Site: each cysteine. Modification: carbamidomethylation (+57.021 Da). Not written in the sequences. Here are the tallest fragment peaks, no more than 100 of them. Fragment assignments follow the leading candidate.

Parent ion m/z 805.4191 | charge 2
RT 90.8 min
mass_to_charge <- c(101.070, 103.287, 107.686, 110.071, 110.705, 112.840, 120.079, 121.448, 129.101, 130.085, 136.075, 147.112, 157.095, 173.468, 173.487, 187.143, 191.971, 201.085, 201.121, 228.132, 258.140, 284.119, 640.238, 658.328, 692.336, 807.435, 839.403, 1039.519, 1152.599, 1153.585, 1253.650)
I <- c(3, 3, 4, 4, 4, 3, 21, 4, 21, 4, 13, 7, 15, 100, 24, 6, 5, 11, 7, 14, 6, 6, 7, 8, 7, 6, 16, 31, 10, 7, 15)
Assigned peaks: 120.079 (immonium F), 129.101 (a2), 130.085 (y1-NH3), 147.112 (y1), 157.095 (b2), 201.085 (int(AE)), 201.121 (int(LS)), 228.132 (b3), 258.140 (y2-H2O), 658.328 (b7), 692.336 (y6), 839.403 (y7), 1039.519 (y9), 1152.599 (y10), 1253.650 (y11)
Proposed sequence: GVAETLSIFDLTSEK
Reliability: 0.99
Modifications: none
Molecular formula: C71H116N16O26
Calculated mass: 1608.8247 Da
Precursor error: -0.6 ppm
Bond coverage: 9 of 14
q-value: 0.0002
Observed mass: 1608.824 Da

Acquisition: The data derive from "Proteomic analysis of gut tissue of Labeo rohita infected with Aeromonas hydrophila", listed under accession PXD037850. The sample was obtained from Labeo rohita. The sample was digested using trypsin. The instrument was Orbitrap Fusion, and the fragmentation method was HCD.